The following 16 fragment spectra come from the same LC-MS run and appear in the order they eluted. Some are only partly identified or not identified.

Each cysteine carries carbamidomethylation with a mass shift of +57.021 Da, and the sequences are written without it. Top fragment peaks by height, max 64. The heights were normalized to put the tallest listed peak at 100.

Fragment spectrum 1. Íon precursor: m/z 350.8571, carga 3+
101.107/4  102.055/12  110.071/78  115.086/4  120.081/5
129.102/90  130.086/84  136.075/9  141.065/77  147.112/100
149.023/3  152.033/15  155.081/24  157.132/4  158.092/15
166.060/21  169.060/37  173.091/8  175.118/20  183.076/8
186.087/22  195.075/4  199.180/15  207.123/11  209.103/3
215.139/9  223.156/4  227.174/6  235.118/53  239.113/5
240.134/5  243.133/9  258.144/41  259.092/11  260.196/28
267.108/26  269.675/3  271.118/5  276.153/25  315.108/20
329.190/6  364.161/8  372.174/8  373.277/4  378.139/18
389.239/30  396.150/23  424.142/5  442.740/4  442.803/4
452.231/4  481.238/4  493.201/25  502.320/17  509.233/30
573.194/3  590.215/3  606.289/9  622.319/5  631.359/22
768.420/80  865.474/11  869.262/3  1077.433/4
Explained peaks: 147.112: y1 +K, 260.196: y2 +L, 373.277: y3 +I, 502.320: y4 +E, 631.359: y5 +E, 768.420: y6 +H, 865.474: y7 +P, 186.087: b2 +AN, 129.102: y1-H2O, 130.086: y1-NH3, 169.060: b2-NH3, 158.092: a2, 364.161: int. PHE, 372.174: int. EEI, 378.139: int. HEE-H2O, 396.150: int. HEE, 493.201: int. PHEE, 509.233: int. HEEI, 606.289: int. PHEEI, 101.107: immonium K, 102.055: immonium E, 110.071: immonium H
First choice: ANPHEEILK, confident
Elemental formula: C46H75N13O15 | Mass error: -1.0 ppm | Neutral mass: 1049.549 Da | Order not shown by the fragments: A1-N2

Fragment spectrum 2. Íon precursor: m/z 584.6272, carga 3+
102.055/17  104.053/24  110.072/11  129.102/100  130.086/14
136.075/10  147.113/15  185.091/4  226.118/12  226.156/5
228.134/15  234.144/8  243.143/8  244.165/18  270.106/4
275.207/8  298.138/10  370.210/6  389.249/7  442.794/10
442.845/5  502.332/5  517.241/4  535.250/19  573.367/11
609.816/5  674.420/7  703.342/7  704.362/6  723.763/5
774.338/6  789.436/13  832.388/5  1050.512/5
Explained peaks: 147.113: y1 +K, 275.207: y2 +K, 389.249: y3 +N, 502.332: y4 +L, 573.367: y5 +A, 674.420: y6 +T, 789.436: y7 +D, 535.250: b5, 703.342: b7 +PA, 832.388: b8 +E, 129.102: y1-H2O, 130.086: y1-NH3, 370.210: b4-CH4SO, 517.241: b5-H2O, 298.138: int. PAE, 102.055: immonium E, 104.053: immonium M
First choice: KTGM(+15.99)TPAEMDTALNKK, confident
Elemental formula: C72H126N20O26S2 | Mass error: +0.2 ppm | Protein match: Acetate kinase (ackA, A0AA87TG05) | Neutral mass: 1750.860 Da | Order not shown by the fragments: K1-T5, P6-A7

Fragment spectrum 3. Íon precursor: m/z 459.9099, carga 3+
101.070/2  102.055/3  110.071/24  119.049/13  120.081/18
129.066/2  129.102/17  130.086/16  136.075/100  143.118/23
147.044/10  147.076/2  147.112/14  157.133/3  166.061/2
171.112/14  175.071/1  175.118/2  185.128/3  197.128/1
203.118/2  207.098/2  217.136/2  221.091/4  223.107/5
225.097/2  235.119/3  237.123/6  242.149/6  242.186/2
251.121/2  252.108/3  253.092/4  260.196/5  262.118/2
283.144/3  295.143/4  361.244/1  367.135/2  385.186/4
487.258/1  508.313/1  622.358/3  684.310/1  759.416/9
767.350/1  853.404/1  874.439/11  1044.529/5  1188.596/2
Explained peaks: 147.112: y1 +K, 260.196: y2 +L, 361.244: y3 +T, 508.313: y4 +F, 622.358: y5 +N, 759.416: y6 +H, 874.439: y7 +D, 487.258: y8++ +V, 221.091: b2 +YG, 129.102: y1-H2O, 130.086: y1-NH3, 242.186: y2-H2O, 143.118: int. GL-CO, 157.133: int. LA-CO, 171.112: int. GL, 185.128: int. LA, 225.097: int. DH-CO, 242.149: int. GLA, 252.108: int. HN, 253.092: int. DH, 262.118: int. NF, 367.135: int. DHN, 110.071: immonium H, 120.081: immonium F, 136.075: immonium Y
First choice: YGLAVDHNFTLK, confident
Elemental formula: C64H96N16O18 | Mass error: -0.7 ppm | Protein match: FecR protein domain-containing protein (HMPREF9195_01861, A0AA87TEE5) | Neutral mass: 1376.708 Da | Order not shown by the fragments: Y1-G2, L3-A4

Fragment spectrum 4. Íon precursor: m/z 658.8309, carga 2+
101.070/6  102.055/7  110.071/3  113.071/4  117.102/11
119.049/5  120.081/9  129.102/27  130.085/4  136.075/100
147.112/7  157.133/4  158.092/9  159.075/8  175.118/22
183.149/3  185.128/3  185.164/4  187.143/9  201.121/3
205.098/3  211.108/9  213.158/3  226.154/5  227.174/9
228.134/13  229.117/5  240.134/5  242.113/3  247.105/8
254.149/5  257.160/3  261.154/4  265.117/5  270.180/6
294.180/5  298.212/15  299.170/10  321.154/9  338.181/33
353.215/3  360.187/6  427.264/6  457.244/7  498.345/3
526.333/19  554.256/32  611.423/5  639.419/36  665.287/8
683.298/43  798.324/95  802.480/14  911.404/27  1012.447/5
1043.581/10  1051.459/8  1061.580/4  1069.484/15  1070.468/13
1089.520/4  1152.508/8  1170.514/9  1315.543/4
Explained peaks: 147.112: y1 +K, 294.180: y2 +F, 457.244: y3 +Y, 1089.520: y9, 228.134: b2 +VQ, 129.102: y1-H2O, 130.085: y1-NH3, 211.108: b2-NH3, 101.070: immonium Q, 102.055: immonium E, 120.081: immonium F, 136.075: immonium Y
First choice: VQTMEATVYFK, fairly confident
Elemental formula: C60H93N13O18S | Mass error: -0.7 ppm | Protein match: Outer membrane lipoprotein carrier protein LolA (HMPREF9195_02267, A0AA87TFL7) | Neutral mass: 1315.647 Da | Order not shown by the fragments: V1-Q2, T3-V8
Apparently also in the isolation window: KQGIVLYTGTLDESEYR, charge 3, m/z 658.00; its peaks: 175.118: y1, 257.160: b2, 338.181: y2, 427.264: b4, 526.333: b5, 554.256: y4, 639.419: b6, 683.298: y5, 798.324: y6, 802.480: b7, 911.404: y7, 1012.447: y8, 1170.514: y10

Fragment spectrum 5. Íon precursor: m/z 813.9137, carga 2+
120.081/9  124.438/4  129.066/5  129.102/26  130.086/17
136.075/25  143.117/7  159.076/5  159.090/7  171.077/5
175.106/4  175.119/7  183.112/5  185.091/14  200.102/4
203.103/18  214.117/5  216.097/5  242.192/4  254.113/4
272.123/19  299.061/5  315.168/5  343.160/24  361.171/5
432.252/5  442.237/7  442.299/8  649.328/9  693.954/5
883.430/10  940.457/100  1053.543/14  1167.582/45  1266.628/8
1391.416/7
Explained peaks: 175.119: y1 +R, 883.430: y8, 940.457: y9 +G, 1053.543: y10 +I, 1167.582: y11 +N, 203.103: b2 +TT, 361.171: b4 +SA, 185.091: b2-H2O, 272.123: b3-H2O, 343.160: b4-H2O, 175.106: a2, 129.066: int. GA, 159.076: int. SA, 200.102: int. AQ, 214.117: int. VN, 120.081: immonium F, 136.075: immonium Y
First choice: TTSAVNIGAYFAQAGR, fairly confident
Elemental formula: C71H111N21O23 | Mass error: -2.0 ppm | Protein match: AAA domain-containing protein (HMPREF9195_00252, A0AA87NRS5) | Neutral mass: 1625.813 Da | Order not shown by the fragments: S3-A4, A9-G15

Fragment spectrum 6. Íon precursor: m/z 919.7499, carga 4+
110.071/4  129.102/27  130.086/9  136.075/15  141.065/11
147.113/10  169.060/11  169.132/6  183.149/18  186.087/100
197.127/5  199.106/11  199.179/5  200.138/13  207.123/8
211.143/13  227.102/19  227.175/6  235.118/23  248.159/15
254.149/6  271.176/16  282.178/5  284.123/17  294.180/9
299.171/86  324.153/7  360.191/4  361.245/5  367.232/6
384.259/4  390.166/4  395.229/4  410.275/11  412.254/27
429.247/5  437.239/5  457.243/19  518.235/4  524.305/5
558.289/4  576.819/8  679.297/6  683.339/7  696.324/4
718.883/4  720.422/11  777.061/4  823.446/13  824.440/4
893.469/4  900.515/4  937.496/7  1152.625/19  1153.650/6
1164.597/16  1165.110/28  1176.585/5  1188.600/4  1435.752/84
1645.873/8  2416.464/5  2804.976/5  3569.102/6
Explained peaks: 147.113: y1 +K, 248.159: y2 +T, 361.245: y3 +L, 524.305: y4 +Y, 720.422: y6 +PV, 1152.625: y10, 576.819: y10++, 1435.752: y13 +PGE, 1645.873: y15 +PL, 823.446: y15++, 1164.597: y21++, 186.087: b2 +AN, 299.171: b3 +I, 412.254: b4 +L, 129.102: y1-H2O, 130.086: y1-NH3, 254.149: y4-NH3++, 900.515: y8-H2O, 169.060: b2-NH3, 395.229: b4-NH3, 271.176: a3, 384.259: a4, 169.132: int. PV-CO, 183.149: int. PL-CO, 197.127: int. PV, 199.106: int. PT, 199.179: int. IL-CO, 200.138: int. AK, 207.123: int. PH-CO, 211.143: int. PL, 227.102: int. PE, 227.175: int. IL, 235.118: int. PH, 282.178: int. PLA, 284.123: int. PGE, 294.180: int. PPV, 324.153: int. PEP, 360.191: int. PVY, 390.166: int. YPE, 410.275: int. PLAK, 437.239: int. PEPL, 457.243: int. PPVY, 518.235: int. PGEPH, 558.289: int. PTPVY, 683.339: int. PPVYPE, 110.071: immonium H, 136.075: immonium Y
First choice: ANILIGENNPLAKPPVYPEPLPGEPHPTPVYLTK, fairly confident
Elemental formula: C172H267N41O48 | Mass error: -0.2 ppm | Protein match: Lipoprotein (HMPREF9195_00249, A0AA87NRG9) | Neutral mass: 3674.970 Da | Order not shown by the fragments: A1-N2, I5-K13, P14-E19, P20-L21, P22-E24, P25-T28, P29-V30

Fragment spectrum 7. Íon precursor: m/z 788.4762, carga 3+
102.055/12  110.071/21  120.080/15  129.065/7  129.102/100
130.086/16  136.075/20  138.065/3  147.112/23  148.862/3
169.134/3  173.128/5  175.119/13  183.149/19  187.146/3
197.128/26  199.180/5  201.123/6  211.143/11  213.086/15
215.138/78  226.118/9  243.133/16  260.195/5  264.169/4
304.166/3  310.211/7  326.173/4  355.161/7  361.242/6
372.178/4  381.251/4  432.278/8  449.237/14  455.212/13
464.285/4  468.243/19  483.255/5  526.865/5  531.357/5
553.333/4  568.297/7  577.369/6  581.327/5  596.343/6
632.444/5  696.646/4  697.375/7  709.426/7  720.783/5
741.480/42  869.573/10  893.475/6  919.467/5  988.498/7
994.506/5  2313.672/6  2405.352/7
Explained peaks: 147.112: y1 +K, 260.195: y2 +I, 361.242: y3 +T, 432.278: y4 +A, 531.357: y5 +V, 741.480: y7 +PI, 869.573: y8 +K, 243.133: b2 +EI, 372.178: b3 +E, 129.102: y1-H2O, 130.086: y1-NH3, 455.212: b4-H2O, 568.297: b5-H2O, 697.375: b6-NH3, 102.055: a1, 215.138: a2, 310.211: int. PIV, 355.161: int. PQE, 468.243: int. PQEL, 483.255: int. KPQE, 581.327: int. PQELI
First choice: EIETIKPQELISIKPIVATIK, fairly confident
Elemental formula: C109H191N25O32 | Mass error: -0.8 ppm | Protein match: DNA-directed RNA polymerase subunit beta (rpoB, A0AA87NM94) | Neutral mass: 2362.407 Da | Order not shown by the fragments: E1-I2, T4-I13, P15-I16

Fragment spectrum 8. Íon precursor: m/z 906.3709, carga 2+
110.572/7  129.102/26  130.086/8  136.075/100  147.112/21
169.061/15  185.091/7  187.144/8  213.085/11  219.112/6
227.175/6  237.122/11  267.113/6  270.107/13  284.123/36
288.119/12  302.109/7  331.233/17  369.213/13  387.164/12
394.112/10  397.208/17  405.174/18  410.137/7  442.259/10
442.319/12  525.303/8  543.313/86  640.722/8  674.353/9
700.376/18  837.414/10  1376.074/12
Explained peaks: 147.112: y1 +K, 331.233: y3 +AL, 543.313: y5 +PD, 674.353: y6 +M, 837.414: y7 +Y, 288.119: b3 +EGT, 129.102: y1-H2O, 130.086: y1-NH3, 525.303: y5-H2O, 169.061: b2-H2O, 270.107: b3-H2O, 185.091: int. PD-CO, 213.085: int. PD, 284.123: int. PDA, 394.112: int. MDM(+15.99), 397.208: int. PDAL, 410.137: int. YMD, 136.075: immonium Y
First choice: EGTYMDM(+15.99)MYMPDALK, doubtful or EGTYM(+15.99)DMMYMPDALK, doubtful or EGTYMDMM(+15.99)YMPDALK, doubtful
The fragments leave the site open.
Protein match: NAD-dependent epimerase/dehydratase domain-containing protein (HMPREF9195_00877, A0AA87NRU9) | Neutral mass: 1810.727 Da

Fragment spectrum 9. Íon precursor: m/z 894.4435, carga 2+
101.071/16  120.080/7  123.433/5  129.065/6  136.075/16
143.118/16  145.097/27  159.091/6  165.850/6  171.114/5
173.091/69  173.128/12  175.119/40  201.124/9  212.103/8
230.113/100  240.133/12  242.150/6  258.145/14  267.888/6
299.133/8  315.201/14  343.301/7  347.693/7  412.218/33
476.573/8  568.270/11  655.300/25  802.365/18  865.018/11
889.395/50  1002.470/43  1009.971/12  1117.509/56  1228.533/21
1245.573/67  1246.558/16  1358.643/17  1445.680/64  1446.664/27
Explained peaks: 175.119: y1 +R, 568.270: y4 +YTE, 655.300: y5 +S, 802.365: y6 +F, 889.395: y7 +S, 1002.470: y8 +L, 1117.509: y9 +D, 1245.573: y10 +Q, 1358.643: y11 +I, 1445.680: y12 +S, 173.091: b2 +TA, 230.113: b3 +G, 1228.533: y10-NH3, 212.103: b3-H2O, 412.218: b5-H2O, 145.097: a2, 129.065: int. AG, 173.128: int. IS-CO, 201.124: int. IS, 240.133: int. GIS-H2O, 242.150: int. IQ, 258.145: int. GIS, 101.071: immonium Q, 120.080: immonium F, 136.075: immonium Y
First choice: TAGISIQDLSFSYTER, confident
Elemental formula: C78H122N20O28 | Mass error: -0.7 ppm | Protein match: ABC transporter ATP-binding protein/permease (HMPREF9195_02273, A0AA87NPU2) | Neutral mass: 1786.872 Da | Order not shown by the fragments: T1-A2, Y13-E15

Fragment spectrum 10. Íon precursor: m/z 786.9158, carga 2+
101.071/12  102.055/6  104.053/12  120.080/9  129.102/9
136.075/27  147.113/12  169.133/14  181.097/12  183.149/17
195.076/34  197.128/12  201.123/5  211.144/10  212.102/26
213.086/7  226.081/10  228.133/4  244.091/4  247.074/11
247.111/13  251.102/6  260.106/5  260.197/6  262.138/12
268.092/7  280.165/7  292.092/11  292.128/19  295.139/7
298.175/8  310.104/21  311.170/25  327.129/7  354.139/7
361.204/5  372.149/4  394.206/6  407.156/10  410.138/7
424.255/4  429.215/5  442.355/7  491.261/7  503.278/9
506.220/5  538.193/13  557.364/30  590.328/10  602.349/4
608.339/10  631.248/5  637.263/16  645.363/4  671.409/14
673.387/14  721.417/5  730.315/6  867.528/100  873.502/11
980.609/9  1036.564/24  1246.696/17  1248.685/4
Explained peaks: 147.113: y1 +K, 262.138: y2 +D, 361.204: y3 +V, 503.278: y5 +AA, 602.349: y6 +V, 673.387: y7 +A, 873.502: y9 +SL, 1036.564: y10 +Y, 1246.696: y12 +PI, 212.102: b2 +NP, 327.129: b3 +D, 129.102: y1-H2O, 195.076: b2-NH3, 310.104: b3-NH3, 407.156: b4-NH3, 645.363: int. PIYSLA, 136.075: immonium Y
First choice: NPDPIYSLAVAAVDK, confident
Elemental formula: C71H113N17O23 | Mass error: -1.6 ppm | Protein match: Elongation factor G (HMPREF9195_01723, A0AA87TE98) | Neutral mass: 1571.817 Da | Order not shown by the fragments: N1-P2, P4-I5, S7-L8
Apparently also in the isolation window: MDYQVMQQNELLPVNPTVIK, charge 3, m/z 787.40; its peaks: 247.074: b2, 260.197: y2, 410.138: b3, 538.193: b4, 557.364: y5, 637.263: b5, 671.409: y6, 867.528: y8, 980.609: y9

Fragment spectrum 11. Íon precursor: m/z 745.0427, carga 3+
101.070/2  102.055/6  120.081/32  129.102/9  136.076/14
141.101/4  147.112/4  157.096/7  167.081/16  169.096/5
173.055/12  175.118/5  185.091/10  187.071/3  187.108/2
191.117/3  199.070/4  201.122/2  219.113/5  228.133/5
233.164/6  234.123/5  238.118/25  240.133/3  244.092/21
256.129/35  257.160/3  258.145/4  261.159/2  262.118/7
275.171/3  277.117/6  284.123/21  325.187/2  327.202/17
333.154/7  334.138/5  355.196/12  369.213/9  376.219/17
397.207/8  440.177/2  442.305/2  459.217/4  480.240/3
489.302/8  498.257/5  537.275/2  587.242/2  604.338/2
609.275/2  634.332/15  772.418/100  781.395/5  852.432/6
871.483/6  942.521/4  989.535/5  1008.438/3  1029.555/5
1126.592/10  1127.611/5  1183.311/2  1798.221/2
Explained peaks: 147.112: y1 +K, 275.171: y2 +Q, 376.219: y3 +T, 489.302: y4 +I, 772.418: y7 +PAD, 871.483: y8 +V, 942.521: y9 +A, 1029.555: y10 +S, 173.055: b2 +DG, 244.092: b3 +A, 1008.438: b10, 129.102: y1-H2O, 257.160: y2-H2O, 258.145: y2-NH3, 440.177: b5-NH3, 587.242: b6-NH3, 141.101: int. PA-CO, 157.096: int. GV, 167.081: int. PS-H2O, 169.096: int. PA, 185.091: int. PS, 187.071: int. EG, 191.117: int. FA-CO, 219.113: int. FA, 228.133: int. GAV, 234.123: int. NF-CO, 238.118: int. PSA-H2O, 256.129: int. PSA, 262.118: int. NF, 277.117: int. FE, 284.123: int. PAD, 333.154: int. NFA, 334.138: int. FEG, 355.196: int. VPSA, 397.207: int. PADI, 498.257: int. PADIT, 101.070: immonium Q, 102.055: immonium E, 120.081: immonium F
First choice: DGAVNFAFEGVPSAVPADITQK, confident
Elemental formula: C100H153N25O33 | Mass error: +0.0 ppm | Protein match: ABC transporter substrate-binding protein PnrA-like domain-containing protein (HMPREF9195_01007, A0AA87NMG1) | Neutral mass: 2232.106 Da | Order not shown by the fragments: D1-G2, V4-G10, V11-P12, P16-D18

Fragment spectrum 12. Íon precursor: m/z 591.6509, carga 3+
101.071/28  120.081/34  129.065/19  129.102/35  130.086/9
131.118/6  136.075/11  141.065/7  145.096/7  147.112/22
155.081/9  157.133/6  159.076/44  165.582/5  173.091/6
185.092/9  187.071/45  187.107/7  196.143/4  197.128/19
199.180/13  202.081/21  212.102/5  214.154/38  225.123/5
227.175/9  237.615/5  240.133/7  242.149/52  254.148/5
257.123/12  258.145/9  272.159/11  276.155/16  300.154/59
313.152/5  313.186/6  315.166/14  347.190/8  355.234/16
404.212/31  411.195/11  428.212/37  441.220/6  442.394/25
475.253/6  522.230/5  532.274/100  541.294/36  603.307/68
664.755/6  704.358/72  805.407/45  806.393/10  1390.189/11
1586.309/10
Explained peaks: 147.112: y1 +K, 276.155: y2 +E, 347.190: y3 +A, 404.212: y4 +G, 475.253: y5 +A, 532.274: y6 +G, 603.307: y7 +A, 704.358: y8 +T, 805.407: y9 +T, 187.071: b2 +DA, 300.154: b3 +I, 428.212: b4 +Q, 541.294: b5 +I, 129.102: y1-H2O, 130.086: y1-NH3, 258.145: y2-H2O, 411.195: b4-NH3, 159.076: a2, 272.159: a3, 129.065: int. AG, 145.096: int. TA-CO, 155.081: int. TA-H2O, 173.091: int. TA, 199.180: int. II-CO, 202.081: int. SN, 214.154: int. IQ-CO, 227.175: int. II, 242.149: int. IQ, 257.123: int. AGAG, 313.186: int. AIQ, 315.166: int. ISN, 355.234: int. IQI, 101.071: immonium Q
First choice: DAIQIISNLTTAGAGAEK, confident
Elemental formula: C75H129N21O28 | Mass error: -0.4 ppm | Protein match: Methyl-accepting chemotaxis protein (HMPREF9195_00042, A0AA87THI4) | Neutral mass: 1771.931 Da | Order not shown by the fragments: D1-A2, I6-L9

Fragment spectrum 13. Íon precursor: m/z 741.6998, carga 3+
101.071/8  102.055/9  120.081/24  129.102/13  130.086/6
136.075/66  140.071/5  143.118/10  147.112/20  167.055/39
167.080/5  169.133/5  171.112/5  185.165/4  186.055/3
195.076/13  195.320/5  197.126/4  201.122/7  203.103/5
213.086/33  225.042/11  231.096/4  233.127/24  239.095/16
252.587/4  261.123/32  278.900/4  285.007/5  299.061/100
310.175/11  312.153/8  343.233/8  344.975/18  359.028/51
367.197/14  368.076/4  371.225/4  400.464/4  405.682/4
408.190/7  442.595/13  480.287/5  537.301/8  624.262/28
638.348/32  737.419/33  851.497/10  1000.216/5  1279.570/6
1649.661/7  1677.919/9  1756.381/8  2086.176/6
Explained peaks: 147.112: y1 +K, 310.175: y2 +Y, 367.197: y3 +G, 537.301: y5 +GL, 638.348: y6 +T, 737.419: y7 +V, 231.096: b2 +ET, 129.102: y1-H2O, 130.086: y1-NH3, 213.086: b2-H2O, 312.153: b3-H2O, 102.055: a1, 203.103: a2, 371.225: int. LVTG, 408.190: int. PYF, 624.262: int. PYFTD, 101.071: immonium Q, 120.081: immonium F, 136.075: immonium Y
First choice: ETVPYFTDYEQLVTGLGYK, fairly confident
Elemental formula: C104H151N21O33 | Mass error: -0.3 ppm | Protein match: Ribosome maturation factor RimP (rimP, A0AA87THJ1) | Neutral mass: 2222.078 Da | Order not shown by the fragments: E1-T2, V3-L12, G15-L16

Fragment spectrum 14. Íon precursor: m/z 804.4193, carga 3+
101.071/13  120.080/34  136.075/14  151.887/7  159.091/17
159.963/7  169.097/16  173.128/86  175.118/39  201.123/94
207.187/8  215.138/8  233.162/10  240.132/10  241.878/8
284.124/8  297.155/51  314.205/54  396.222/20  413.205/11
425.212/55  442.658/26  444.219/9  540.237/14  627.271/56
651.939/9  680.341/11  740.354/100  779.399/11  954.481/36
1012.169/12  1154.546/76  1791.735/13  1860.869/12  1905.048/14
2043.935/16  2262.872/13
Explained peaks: 175.118: y1 +R, 425.212: y3 +SY, 540.237: y4 +D, 627.271: y5 +S, 740.354: y6 +I, 954.481: y8 +TL, 201.123: b2 +SI, 314.205: b3 +I, 173.128: a2, 169.097: int. PA, 215.138: int. TL, 297.155: int. PAQ, 396.222: int. PAQV, 444.219: int. FPAQ, 101.071: immonium Q, 120.080: immonium F, 136.075: immonium Y
First choice: SIIFPAQVSNTVAETLISDSYR, fairly confident
Elemental formula: C107H171N27O36 | Mass error: -0.8 ppm | Protein match: Threonine synthase (HMPREF9195_00823, A0AA87TGW9) | Neutral mass: 2410.236 Da | Order not shown by the fragments: S1-I2, F4-E14, T15-L16, S20-Y21

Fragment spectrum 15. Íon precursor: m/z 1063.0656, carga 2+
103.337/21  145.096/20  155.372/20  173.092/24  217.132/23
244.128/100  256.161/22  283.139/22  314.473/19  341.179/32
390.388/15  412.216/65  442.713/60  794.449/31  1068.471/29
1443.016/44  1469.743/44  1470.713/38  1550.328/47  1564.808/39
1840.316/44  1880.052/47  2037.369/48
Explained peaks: 1469.743: y13, 173.092: b2 +TA, 244.128: b3 +A, 1564.808: y14-H2O, 145.096: a2
First choice: TAALSVLPFLEEGYTMVGVK, tentative
Neutral mass: 2124.117 Da

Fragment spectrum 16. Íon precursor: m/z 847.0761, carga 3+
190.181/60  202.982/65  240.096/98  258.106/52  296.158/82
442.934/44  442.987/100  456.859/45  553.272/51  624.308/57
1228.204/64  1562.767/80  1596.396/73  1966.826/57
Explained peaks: 624.308: y6, 296.158: b3 +(-17.03)-QAL, 553.272: b5 +EQ
First choice: (-17.03)-QALEQLGFTSMEQLDGAIATGYGR, tentative
Neutral mass: 2538.206 Da

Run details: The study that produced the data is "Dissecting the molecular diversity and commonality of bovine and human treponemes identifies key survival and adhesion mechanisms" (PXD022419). The sample: material: cell pellet. The digestion used trypsin. Mass spectrometer: Q Exactive.